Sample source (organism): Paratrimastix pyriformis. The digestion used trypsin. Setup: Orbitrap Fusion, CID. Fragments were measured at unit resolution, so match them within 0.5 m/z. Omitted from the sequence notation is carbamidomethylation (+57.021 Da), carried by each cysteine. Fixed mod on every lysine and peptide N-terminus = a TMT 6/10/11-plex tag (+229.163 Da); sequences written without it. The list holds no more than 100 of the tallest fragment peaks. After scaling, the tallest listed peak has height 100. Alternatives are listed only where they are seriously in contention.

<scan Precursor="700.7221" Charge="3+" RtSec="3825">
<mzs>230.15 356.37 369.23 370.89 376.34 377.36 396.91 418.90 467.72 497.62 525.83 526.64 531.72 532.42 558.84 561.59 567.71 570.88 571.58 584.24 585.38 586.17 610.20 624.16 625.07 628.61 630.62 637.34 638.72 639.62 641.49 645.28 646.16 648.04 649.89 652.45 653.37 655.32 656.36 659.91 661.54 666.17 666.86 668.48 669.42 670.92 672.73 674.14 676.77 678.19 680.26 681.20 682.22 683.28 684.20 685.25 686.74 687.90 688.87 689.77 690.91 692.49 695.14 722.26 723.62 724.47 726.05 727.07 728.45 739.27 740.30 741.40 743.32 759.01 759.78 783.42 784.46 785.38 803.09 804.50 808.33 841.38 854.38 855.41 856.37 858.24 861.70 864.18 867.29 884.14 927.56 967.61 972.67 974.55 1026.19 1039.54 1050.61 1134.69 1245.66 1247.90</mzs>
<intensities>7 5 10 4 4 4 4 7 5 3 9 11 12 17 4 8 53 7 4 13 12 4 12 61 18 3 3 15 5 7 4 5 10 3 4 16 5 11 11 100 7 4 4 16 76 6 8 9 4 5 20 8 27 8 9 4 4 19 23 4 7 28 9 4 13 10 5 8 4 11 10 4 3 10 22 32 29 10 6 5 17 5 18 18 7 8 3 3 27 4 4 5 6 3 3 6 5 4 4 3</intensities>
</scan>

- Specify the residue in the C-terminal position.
  Arginine [R].

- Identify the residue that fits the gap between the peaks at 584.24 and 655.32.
  A difference of 71.08 is observed; it matches alanine (A), residue mass 71.04.

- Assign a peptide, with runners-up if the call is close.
  RPGGAAPPEALAGAASQPPR
Estimated confidence: 0.99

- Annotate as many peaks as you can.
  - y3, 369.23
- b9^2, 531.72
- b10^2, 567.71
- y5, 584.24
- b11^2, 624.16
- y6-H2O, 637.34
- y6, 655.32
- b5, 668.48
- b13^2, 687.90
- b14^2, 723.62
- b6, 739.27
- b15^2, 759.01
- y8, 783.42
- y9, 854.38
- y10, 967.61

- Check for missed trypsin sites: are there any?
  There are none.

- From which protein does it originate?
  Protein kinase domain-containing protein (PAPYR_1084, A0ABQ8UTI3), residues 547 to 566.

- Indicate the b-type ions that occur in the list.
  b5, b6, b9, b10, b11, b13, b14 and b15.

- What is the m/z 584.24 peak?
  The signal at m/z 584.24 is annotated y5: the last 5 residues (SQPPR), charge 1+.